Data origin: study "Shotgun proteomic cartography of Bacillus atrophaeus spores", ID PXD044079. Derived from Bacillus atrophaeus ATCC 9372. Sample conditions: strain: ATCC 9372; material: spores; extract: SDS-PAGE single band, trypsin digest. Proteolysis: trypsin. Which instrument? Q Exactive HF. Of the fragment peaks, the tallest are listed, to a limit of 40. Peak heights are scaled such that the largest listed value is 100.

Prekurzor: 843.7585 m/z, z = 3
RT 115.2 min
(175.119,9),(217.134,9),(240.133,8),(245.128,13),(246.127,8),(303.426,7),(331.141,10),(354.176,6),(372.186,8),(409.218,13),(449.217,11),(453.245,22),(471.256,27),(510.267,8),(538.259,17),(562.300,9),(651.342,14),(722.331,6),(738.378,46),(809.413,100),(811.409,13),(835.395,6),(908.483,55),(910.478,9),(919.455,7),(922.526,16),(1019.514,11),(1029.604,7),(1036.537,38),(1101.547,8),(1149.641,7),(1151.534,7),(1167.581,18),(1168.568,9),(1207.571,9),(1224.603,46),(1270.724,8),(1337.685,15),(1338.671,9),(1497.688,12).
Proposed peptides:
1) ENKVPFFGIC[Carbamidomethyl]LGMQVASIEYAR (99%)
PTMs: carbamidomethylation on C10; Chemical formula: C114H177N29O32S2; Precursor mass error: -0.8 ppm; Bonds covered: 14 of 21; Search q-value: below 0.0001; Protein: CTP synthase (pyrG, A0ABN3ZDM4); Order not shown by the fragments: E1-K3, P5-G8, I9-C10, Y20-A21
Identified fragments:
ion	m/z
y1	175.12
internal PF-CO	217.13
internal PF	245.13
internal GIC[Carbamidomethyl]	331.14
b3-H2O	354.18
b3	372.19
y3	409.22
internal PFFG	449.22
b4-H2O	453.25
b4	471.26
y4	538.26
internal PFFGI	562.30
y5	651.34
internal PFFGIC[Carbamidomethyl]	722.33
y6	738.38
y7	809.41
y8	908.48
b8	919.46
y9-NH3	1019.51
y9	1036.54
y10	1167.58
y11-NH3	1207.57
y11	1224.60
y12	1337.69